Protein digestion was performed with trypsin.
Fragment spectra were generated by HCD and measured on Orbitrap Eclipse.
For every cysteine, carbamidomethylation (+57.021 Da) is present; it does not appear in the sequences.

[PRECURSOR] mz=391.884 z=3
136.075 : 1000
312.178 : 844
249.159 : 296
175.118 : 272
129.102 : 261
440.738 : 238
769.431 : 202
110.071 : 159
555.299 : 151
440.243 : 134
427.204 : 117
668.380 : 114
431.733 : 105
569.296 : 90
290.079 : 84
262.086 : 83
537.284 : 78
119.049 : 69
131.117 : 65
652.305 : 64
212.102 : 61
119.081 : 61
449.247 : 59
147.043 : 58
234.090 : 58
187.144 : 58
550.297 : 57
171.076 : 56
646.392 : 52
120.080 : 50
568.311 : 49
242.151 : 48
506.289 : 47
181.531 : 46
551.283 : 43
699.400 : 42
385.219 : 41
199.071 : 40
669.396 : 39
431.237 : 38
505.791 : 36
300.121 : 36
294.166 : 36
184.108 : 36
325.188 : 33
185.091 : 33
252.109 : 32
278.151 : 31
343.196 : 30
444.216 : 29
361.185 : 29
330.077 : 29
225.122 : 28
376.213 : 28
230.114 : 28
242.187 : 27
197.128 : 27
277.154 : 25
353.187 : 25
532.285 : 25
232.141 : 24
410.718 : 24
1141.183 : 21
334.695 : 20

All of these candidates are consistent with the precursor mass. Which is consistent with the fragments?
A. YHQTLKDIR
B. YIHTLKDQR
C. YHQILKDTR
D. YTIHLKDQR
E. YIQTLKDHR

Candidate E. Matches (b and y ions) = 2 for A, 4 for B, 2 for C, 2 for D and 13 for E.

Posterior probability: 0.99
Fragment annotation: 175.118 [y1] | 312.178 [y2] | 427.204 [y3] | 555.299 [y4] | 278.151 [y4^2] | 668.380 [y5] | 334.695 [y5^2] | 769.431 [y6] | 385.219 [y6^2] | 449.247 [y7^2] | 505.791 [y8^2] | 277.154 [b2] | 431.733 [b7^2] | 294.166 [y2-18] | 537.284 [y4-18] | 376.213 [y6-18^2] | 440.243 [y7-18^2] | 440.738 [y7-17^2] | 249.159 [a2] | 212.102 [int QT-18] | 230.114 [int QT] | 242.151 [int IQ] | 242.187 [int LK] | 325.188 [int IQT-18] | 343.196 [int IQT] | 110.071 [immonium H] | 136.075 [immonium Y]